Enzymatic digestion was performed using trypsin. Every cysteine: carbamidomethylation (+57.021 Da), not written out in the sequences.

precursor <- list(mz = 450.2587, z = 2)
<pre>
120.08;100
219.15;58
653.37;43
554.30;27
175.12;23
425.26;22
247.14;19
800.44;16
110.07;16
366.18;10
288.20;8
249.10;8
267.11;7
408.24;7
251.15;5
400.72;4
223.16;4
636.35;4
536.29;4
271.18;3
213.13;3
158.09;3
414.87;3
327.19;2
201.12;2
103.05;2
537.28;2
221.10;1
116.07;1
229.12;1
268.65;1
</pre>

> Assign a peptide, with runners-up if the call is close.
VFVQ[Deamidated]HIR
Posterior probability: 99%

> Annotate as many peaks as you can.
110.07 → imm(H)
120.08 → imm(F)
158.09 → y1-NH3
175.12 → y1
201.12 → internal VQ[Deamidated]-CO
219.15 → a2
223.16 → internal HI-CO
229.12 → internal VQ[Deamidated]
247.14 → b2
251.15 → internal HI
267.11 → internal Q[Deamidated]H
271.18 → y2-NH3
288.20 → y2
327.19 → y5²⁺
366.18 → internal VQ[Deamidated]H
400.72 → y6²⁺
408.24 → y3-NH3
425.26 → y3
536.29 → y4-H2O
537.28 → y4-NH3
554.30 → y4
636.35 → y5-NH3
653.37 → y5
800.44 → y6

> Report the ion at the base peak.
mz=120.08; ion=imm(F); description=the immonium ion of phenylalanine

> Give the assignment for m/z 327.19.
mz=327.19; ion=y5²⁺; description=the last 5 residues (VQHIR), charge 2+